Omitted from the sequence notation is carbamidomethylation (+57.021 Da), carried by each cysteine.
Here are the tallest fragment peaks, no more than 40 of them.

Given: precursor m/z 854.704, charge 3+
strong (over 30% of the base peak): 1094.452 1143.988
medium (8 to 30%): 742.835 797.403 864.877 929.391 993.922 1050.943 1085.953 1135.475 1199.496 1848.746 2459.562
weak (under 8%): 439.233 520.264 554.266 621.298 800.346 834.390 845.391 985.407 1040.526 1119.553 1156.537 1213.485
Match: FQVSNEEEDNESDTRIDDYTR
ID confidence: 0.99
Mods: none | Formula: C104H156N30O46 | Bonds covered: 12 of 20 | Neutral mass: 2561.090 Da | Order not fixed by the main ion series: F1-V3, N10-E11, S12-D13, T14-D17, T20-R21
Fragment annotation: 1143.988 [b19^2]; 1094.452 [y18^2]; 1050.943 [y17^2]; 929.391 [y15^2]; 742.835 [y12^2]; 993.922 [y16^2]; 1135.475 [b19-NH3^2]; 1199.496 [y20-NH3^2]; 1085.953 [y18-NH3^2]; 864.877 [y14^2]; 439.233 [y3]; 520.264 [y8^2]; 554.266 [y4]; 800.346 [y13^2]; 985.407 [y16-NH3^2]; 621.298 [y10^2]

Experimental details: The sample material stems from Arabidopsis thaliana. Proteins were cut into peptides with trypsin. Acquisition instrument: Q Exactive.